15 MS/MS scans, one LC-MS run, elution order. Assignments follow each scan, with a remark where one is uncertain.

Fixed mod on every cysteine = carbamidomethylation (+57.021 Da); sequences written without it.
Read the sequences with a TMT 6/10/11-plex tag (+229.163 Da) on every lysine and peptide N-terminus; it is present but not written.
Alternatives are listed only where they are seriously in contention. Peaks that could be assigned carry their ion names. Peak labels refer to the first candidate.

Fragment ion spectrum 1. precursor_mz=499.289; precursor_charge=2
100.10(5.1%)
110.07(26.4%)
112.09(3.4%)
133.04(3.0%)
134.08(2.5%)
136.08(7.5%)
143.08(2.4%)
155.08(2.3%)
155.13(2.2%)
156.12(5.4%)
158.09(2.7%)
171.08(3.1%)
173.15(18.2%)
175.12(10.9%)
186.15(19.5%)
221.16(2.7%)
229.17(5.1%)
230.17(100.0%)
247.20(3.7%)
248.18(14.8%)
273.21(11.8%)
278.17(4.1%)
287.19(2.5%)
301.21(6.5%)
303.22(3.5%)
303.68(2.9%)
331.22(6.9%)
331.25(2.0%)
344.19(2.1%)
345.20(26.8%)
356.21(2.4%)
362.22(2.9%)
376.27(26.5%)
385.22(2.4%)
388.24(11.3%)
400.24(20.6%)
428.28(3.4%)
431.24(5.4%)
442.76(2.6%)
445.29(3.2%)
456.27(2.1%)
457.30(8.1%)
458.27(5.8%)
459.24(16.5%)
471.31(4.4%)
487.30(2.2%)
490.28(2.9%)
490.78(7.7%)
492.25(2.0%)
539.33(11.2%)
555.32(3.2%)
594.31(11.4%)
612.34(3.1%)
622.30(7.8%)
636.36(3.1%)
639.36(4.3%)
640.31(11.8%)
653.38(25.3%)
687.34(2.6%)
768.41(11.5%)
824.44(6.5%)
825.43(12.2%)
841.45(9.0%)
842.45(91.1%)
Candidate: not identified
Precursor neutral mass: 996.563 Da

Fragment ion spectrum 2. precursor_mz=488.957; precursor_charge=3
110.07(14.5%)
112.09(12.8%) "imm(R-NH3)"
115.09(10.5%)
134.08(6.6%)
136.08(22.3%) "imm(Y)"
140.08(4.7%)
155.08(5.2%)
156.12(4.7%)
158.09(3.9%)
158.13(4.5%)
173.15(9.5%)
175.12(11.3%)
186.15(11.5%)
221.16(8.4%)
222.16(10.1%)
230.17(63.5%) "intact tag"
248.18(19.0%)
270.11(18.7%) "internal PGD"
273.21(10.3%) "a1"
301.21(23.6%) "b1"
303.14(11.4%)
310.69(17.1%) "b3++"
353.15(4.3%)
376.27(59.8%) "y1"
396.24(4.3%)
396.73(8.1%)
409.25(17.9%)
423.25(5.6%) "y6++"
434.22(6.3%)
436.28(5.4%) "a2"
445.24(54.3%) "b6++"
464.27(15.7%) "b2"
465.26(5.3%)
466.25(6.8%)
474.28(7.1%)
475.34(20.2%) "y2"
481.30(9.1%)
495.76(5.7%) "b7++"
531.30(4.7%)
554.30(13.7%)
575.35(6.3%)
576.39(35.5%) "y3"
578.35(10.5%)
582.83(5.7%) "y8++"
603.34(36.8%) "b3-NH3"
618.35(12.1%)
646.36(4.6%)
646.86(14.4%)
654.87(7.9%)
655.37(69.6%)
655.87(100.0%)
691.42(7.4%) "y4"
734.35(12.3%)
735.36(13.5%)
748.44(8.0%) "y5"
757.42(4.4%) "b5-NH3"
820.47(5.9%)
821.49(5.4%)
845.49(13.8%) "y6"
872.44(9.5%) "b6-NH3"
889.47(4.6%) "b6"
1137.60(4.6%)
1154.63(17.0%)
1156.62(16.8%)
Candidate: AYRPGDTVK
Estimated probability: 99%
Next best: nothing close
Precursor neutral mass: 1463.849 Da
Stretches of unproven order: none

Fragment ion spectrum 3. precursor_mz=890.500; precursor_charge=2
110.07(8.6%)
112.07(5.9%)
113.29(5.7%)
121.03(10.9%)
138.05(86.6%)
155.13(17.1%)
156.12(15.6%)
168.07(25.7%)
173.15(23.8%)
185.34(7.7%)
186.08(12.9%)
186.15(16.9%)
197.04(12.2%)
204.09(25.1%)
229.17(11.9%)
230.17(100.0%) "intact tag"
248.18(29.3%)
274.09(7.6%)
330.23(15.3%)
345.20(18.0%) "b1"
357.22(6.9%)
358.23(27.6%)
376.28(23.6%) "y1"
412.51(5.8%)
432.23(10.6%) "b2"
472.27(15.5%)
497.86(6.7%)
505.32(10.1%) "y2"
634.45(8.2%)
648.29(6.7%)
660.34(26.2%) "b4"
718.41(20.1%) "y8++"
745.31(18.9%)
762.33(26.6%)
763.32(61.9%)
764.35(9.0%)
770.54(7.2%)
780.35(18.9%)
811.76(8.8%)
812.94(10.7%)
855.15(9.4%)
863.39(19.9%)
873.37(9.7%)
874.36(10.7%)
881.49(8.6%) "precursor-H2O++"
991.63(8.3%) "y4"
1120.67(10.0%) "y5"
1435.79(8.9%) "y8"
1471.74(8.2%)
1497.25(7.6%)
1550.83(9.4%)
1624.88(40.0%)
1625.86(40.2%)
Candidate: DSLDEEKEK
Estimated probability: 90%
Next best: nothing close
From protein: ferroxidase (CP, A0A3Q1NJB1)
Species: Bos taurus
Precursor neutral mass: 1778.985 Da
Stretches of unproven order: L3-D4, E6-K7

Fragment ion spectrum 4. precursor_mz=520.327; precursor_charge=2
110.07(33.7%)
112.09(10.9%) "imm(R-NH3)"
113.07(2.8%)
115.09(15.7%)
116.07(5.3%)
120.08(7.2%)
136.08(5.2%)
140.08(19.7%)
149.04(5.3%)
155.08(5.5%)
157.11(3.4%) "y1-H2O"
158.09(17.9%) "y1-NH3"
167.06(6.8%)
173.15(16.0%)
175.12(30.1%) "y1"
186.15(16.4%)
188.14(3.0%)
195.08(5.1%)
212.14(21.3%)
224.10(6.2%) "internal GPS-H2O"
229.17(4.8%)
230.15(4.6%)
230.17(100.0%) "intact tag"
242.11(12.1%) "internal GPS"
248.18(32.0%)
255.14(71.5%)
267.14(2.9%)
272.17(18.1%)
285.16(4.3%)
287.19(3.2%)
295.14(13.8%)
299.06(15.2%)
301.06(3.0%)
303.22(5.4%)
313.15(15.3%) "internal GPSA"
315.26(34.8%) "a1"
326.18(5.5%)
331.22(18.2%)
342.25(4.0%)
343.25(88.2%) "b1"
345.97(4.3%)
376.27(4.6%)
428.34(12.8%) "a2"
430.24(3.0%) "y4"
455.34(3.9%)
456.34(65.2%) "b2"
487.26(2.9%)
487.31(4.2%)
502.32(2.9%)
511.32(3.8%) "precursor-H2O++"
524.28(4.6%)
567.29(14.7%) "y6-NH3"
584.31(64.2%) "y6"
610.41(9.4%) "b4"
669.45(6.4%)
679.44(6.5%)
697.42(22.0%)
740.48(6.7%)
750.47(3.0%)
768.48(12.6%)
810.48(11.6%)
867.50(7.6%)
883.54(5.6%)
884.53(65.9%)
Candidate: IIPGPSAR
Estimated probability: 60%
Next best: something else, probability 40%
Precursor neutral mass: 1038.639 Da

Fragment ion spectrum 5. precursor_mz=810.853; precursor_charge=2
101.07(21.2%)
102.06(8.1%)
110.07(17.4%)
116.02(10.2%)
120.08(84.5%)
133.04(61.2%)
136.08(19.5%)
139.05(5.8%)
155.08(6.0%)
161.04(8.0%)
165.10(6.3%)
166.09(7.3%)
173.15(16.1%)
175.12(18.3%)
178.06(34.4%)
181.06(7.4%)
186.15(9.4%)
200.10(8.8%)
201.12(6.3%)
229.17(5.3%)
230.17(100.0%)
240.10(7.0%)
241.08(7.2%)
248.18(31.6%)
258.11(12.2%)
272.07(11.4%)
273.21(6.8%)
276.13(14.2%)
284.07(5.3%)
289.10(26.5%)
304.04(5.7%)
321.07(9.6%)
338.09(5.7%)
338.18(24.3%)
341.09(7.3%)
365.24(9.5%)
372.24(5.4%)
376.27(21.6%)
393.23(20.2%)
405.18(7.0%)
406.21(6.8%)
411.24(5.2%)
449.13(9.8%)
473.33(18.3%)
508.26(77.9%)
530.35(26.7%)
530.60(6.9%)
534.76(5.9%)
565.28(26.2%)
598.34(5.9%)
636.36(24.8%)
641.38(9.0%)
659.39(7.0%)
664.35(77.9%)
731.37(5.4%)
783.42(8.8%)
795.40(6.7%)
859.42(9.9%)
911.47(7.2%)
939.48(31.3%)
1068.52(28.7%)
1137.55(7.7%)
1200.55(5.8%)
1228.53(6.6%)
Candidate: none found
Precursor neutral mass: 1619.691 Da

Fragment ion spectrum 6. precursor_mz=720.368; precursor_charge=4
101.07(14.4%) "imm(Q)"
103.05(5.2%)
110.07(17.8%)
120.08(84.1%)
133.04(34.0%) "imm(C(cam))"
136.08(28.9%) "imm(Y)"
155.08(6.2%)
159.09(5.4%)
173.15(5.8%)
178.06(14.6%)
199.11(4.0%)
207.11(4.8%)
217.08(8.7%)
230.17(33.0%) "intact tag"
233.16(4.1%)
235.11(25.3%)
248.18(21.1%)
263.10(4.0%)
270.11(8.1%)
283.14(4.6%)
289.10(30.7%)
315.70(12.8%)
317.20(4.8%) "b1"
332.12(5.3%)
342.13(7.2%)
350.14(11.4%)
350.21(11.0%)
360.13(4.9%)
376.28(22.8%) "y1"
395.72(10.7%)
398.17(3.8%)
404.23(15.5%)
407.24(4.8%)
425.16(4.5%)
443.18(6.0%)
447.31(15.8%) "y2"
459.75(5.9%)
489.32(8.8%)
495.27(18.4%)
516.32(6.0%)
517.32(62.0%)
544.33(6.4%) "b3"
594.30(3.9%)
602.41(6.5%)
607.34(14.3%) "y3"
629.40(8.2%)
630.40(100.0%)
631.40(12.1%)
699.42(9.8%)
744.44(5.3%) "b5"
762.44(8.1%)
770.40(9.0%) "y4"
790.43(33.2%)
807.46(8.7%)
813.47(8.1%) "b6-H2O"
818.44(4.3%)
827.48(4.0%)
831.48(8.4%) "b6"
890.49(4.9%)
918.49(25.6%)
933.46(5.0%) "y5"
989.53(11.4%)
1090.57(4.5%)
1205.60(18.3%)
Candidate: SQVSLSVSNVTPEDTATYYCAK
Estimated probability: 90%
Next best: nothing close
From protein: Ig heavy chain variable region (A0A6B9SE04)
Species: Bos taurus
Precursor neutral mass: 2877.443 Da
Stretches of unproven order: Q2-V3, S4-L5, V7-T17

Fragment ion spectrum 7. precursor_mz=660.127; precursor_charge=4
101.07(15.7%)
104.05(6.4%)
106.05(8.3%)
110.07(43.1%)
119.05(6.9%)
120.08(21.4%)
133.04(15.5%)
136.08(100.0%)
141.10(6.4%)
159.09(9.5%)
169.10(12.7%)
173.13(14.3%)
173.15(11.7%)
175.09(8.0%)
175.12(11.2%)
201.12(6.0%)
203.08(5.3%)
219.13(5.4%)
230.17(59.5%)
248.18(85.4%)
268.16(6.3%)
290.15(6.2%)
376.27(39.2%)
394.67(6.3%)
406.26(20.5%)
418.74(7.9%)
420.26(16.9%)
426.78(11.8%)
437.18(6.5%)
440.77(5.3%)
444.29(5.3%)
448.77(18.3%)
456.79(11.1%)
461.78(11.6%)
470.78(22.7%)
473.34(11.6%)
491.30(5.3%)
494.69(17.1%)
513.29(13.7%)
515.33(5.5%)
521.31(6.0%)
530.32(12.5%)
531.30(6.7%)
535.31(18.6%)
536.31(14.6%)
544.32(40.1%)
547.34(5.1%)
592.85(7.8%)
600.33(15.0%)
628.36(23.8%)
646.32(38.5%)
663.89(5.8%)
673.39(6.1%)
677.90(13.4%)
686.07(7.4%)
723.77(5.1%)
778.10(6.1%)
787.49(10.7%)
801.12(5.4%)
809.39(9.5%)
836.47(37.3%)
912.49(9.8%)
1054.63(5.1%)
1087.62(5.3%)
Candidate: no peptide assigned
Precursor neutral mass: 2636.479 Da

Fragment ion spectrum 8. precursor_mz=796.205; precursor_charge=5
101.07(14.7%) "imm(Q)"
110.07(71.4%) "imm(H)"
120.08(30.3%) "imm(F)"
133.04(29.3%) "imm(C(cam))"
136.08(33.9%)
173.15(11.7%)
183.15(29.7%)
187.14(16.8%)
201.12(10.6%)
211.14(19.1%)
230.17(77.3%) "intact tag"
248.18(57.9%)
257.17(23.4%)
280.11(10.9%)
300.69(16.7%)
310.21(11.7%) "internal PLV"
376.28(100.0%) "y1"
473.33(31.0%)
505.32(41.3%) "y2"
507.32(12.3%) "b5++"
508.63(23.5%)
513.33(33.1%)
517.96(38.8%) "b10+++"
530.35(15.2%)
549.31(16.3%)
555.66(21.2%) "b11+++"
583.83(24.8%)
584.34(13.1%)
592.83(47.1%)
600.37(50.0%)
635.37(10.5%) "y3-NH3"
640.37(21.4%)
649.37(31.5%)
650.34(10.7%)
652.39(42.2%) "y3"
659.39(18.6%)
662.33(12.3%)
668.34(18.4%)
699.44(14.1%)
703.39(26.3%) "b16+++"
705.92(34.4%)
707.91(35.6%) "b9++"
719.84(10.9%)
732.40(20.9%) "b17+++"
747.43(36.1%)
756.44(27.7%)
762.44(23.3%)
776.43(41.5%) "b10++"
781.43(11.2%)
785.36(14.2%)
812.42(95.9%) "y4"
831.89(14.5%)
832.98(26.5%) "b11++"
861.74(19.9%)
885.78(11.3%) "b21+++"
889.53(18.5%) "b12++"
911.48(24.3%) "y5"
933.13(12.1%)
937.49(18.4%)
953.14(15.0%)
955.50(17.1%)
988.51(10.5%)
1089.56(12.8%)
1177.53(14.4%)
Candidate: VKPTELCAGHLIGGTDSCQGDSGGPLVCFEK
Estimated probability: 90%
Next best: nothing close
From protein: Plasminogen (PLG, P06868)
Species: Bos taurus
Precursor neutral mass: 3975.989 Da
Stretches of unproven order: V1-E5, L6-G9, G13-D16, C18-D21, S22-L26

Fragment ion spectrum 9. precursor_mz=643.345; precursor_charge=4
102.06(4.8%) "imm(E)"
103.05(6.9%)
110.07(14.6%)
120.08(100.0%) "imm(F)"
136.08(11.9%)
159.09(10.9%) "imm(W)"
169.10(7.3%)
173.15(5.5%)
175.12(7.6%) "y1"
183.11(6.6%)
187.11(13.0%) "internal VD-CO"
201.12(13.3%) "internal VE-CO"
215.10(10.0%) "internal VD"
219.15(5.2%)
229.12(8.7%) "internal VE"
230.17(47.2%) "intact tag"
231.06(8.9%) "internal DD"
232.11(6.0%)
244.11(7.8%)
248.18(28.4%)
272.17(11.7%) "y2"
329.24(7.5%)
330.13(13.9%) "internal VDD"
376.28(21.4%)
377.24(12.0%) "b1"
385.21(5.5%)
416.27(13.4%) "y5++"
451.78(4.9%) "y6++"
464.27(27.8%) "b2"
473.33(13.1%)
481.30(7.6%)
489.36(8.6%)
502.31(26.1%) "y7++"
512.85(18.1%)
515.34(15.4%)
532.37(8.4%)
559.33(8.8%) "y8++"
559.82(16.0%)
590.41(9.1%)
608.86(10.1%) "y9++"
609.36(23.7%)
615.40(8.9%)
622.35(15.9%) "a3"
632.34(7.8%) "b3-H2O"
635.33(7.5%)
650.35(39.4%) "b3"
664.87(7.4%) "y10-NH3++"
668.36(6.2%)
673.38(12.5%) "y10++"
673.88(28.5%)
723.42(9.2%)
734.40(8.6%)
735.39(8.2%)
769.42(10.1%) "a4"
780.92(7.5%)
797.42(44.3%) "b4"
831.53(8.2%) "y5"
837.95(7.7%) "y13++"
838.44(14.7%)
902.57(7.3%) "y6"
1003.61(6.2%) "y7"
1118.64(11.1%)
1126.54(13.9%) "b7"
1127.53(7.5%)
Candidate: FSWFVDDVEVNTATTKPR
Estimated probability: 99%
Next best: nothing close
From protein: Ig-like domain-containing protein (A0A3Q1M3L6)
Species: Bos taurus
Precursor neutral mass: 2569.351 Da
Stretches of unproven order: T14-K16

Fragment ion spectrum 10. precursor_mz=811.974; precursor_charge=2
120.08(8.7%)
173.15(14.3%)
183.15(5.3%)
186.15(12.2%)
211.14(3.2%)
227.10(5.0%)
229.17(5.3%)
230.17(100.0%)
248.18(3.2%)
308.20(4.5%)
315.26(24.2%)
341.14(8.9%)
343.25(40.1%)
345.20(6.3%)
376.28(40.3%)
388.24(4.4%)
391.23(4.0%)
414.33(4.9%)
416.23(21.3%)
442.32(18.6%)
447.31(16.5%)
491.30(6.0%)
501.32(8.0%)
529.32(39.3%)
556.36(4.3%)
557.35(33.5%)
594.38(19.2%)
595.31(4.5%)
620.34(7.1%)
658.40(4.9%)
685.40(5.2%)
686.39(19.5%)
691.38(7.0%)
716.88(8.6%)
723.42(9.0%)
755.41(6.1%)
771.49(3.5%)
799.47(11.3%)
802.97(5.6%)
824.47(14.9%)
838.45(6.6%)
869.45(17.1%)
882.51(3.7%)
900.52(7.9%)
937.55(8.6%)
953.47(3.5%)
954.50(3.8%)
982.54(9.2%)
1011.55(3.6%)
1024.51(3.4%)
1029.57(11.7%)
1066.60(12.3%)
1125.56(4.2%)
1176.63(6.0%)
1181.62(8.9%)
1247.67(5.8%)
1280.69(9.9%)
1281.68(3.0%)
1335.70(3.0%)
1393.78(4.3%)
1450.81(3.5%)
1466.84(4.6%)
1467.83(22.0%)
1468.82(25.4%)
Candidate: no reliable match
Precursor neutral mass: 1621.933 Da

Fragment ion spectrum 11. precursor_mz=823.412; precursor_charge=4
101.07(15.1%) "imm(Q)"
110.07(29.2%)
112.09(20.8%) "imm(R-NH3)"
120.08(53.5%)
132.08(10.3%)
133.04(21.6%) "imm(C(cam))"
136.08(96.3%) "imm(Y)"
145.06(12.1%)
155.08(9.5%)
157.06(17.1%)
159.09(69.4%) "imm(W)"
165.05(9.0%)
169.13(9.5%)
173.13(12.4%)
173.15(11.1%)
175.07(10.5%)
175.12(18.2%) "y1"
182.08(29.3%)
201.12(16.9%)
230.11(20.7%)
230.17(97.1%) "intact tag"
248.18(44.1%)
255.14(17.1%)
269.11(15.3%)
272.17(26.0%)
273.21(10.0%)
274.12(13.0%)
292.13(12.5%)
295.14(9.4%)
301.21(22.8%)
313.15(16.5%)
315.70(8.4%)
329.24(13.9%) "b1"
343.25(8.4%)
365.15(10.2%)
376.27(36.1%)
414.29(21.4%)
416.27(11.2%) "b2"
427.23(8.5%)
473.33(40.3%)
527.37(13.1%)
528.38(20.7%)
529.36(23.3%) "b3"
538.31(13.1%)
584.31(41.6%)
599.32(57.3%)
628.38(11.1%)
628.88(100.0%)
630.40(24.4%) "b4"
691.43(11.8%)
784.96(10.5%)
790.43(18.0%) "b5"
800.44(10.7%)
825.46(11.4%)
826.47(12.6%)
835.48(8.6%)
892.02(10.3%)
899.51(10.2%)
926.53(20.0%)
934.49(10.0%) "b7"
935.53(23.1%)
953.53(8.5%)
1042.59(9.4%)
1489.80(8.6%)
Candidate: VSITCSGSSSNIGTYTVGWYQQVPGSGLR
Estimated probability: 85%
Next best: something else, probability 15%
From protein: Ig lamda chain variable region (A0A6B9SCG2)
Species: Bos taurus
Precursor neutral mass: 3289.619 Da
Stretches of unproven order: S6-G7, S8-L28

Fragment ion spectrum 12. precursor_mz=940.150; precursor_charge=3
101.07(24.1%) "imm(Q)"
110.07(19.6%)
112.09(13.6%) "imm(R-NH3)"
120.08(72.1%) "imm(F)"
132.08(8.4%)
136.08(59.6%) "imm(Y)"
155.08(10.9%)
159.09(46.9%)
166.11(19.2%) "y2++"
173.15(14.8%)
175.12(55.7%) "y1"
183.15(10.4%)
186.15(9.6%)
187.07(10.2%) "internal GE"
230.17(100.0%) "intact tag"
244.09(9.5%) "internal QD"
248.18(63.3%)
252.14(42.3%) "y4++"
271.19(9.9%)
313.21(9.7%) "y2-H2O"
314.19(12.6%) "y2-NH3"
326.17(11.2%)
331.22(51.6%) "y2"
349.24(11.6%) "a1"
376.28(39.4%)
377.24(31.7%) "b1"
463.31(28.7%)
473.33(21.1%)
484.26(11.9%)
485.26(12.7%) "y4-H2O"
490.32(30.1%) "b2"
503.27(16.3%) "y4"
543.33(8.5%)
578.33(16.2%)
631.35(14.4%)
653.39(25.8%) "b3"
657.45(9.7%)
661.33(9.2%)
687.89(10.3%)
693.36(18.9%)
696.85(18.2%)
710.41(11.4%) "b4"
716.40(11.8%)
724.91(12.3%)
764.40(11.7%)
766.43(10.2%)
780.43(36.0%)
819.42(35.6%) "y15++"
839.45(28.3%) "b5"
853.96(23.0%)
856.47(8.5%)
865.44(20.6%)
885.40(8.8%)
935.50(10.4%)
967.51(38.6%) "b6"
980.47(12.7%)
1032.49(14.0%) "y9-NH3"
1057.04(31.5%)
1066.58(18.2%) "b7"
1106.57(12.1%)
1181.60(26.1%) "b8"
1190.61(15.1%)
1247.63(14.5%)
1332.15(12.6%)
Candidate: FLYGEQVDGTAFVIFGVQDGDRR
Estimated probability: 99%
Next best: nothing close
From protein: Complement C3 (C3, Q2UVX4)
Species: Bos taurus
Precursor neutral mass: 2817.428 Da
Stretches of unproven order: G9-D19, G20-D21

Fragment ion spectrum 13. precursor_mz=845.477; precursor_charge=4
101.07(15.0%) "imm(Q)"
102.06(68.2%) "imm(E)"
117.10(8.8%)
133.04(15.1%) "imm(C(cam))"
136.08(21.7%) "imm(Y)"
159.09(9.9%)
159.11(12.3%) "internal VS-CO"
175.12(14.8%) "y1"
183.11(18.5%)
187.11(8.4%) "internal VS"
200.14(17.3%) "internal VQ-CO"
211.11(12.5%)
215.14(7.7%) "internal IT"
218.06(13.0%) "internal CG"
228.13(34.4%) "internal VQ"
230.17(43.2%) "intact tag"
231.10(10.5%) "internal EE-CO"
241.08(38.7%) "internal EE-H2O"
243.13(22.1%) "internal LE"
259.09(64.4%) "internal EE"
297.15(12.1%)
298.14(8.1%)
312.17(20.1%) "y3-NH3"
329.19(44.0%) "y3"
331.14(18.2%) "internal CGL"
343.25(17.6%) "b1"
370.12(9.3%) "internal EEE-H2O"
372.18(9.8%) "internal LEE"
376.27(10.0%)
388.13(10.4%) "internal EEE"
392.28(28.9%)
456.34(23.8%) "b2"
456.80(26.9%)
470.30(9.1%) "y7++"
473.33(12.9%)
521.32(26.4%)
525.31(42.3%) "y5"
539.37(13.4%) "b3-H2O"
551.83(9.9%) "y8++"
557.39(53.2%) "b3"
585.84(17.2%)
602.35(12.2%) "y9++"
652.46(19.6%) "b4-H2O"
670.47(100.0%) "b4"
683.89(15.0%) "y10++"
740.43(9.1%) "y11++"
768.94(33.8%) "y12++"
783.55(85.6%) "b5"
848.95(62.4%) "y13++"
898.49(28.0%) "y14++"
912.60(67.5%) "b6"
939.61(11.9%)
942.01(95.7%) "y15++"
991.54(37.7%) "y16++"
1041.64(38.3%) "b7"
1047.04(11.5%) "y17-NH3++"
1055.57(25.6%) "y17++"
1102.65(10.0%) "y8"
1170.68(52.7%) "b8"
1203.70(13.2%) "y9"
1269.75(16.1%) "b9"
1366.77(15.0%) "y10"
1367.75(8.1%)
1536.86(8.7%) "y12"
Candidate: IITILEEEVQVSVCGLYTYGKPVPGR
Estimated probability: 99%
Next best: nothing close
From protein: Alpha-2-macroglobulin (A2M, Q7SIH1)
Species: Bos taurus
Precursor neutral mass: 3377.879 Da
Stretches of unproven order: G20-K21, P22-V23, P24-G25

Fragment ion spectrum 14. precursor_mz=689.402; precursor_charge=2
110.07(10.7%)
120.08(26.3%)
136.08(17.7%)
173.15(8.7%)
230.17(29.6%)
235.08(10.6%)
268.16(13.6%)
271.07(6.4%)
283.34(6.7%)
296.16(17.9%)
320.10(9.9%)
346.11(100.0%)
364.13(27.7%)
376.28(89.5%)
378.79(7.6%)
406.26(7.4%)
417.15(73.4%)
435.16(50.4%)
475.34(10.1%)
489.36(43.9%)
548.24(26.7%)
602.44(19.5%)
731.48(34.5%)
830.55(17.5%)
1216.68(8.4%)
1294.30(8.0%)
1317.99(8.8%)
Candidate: no peptide assigned
Precursor neutral mass: 1376.789 Da

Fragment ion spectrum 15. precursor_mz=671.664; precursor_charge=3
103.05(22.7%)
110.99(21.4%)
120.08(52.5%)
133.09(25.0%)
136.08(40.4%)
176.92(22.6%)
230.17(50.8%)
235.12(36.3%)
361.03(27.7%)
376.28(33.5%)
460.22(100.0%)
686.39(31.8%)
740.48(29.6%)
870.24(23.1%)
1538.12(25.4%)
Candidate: none found
Precursor neutral mass: 2011.970 Da

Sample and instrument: Derived from Bos taurus. The study asks how the plasma proteome of dairy cows changes during the transition from late pregnancy to early lactation, and whether it differs between over-conditioned (high body condition score) and normal cows. Plasma from 5 cows per group at days -49, +7 and +21 relative to calving was measured by TMT 10plex quantitative proteomics, with a pooled internal standard in each plex. Digestion of the proteins employed trypsin. Acquisition instrument: Q Exactive Plus.